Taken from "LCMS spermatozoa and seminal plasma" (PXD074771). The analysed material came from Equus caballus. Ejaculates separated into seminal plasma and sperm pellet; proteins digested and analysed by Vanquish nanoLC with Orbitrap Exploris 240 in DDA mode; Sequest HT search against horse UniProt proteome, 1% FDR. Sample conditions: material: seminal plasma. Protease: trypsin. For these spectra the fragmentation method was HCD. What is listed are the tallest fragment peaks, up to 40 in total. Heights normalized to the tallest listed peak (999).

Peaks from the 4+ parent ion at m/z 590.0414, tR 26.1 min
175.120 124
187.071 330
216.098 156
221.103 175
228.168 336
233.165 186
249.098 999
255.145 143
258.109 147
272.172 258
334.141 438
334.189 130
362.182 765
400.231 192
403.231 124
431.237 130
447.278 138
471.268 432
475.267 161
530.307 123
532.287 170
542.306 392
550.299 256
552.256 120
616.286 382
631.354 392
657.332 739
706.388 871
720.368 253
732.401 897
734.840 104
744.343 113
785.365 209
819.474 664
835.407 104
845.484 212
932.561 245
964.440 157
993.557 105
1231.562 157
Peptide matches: {"DAALHAAC[Carbamidomethyl]H[Carbamidomethyl]VQPSATLDAAQPR": "doubtful", "DAALH[Carbamidomethyl]AAC[Carbamidomethyl]HVQPSATLDAAQPR": "doubtful"}
Ion assignments (top candidate): {"y1": 175.12, "b2": 187.07, "y2-NH3": 255.15, "b3": 258.11, "y2": 272.17, "y3": 400.23, "y4": 471.27, "y5": 542.31, "b10(2+)": 552.26, "b11(2+)": 616.29, "y6": 657.33, "b14-H2O(2+)": 734.84, "b15-H2O(2+)": 785.37, "b11": 1231.56}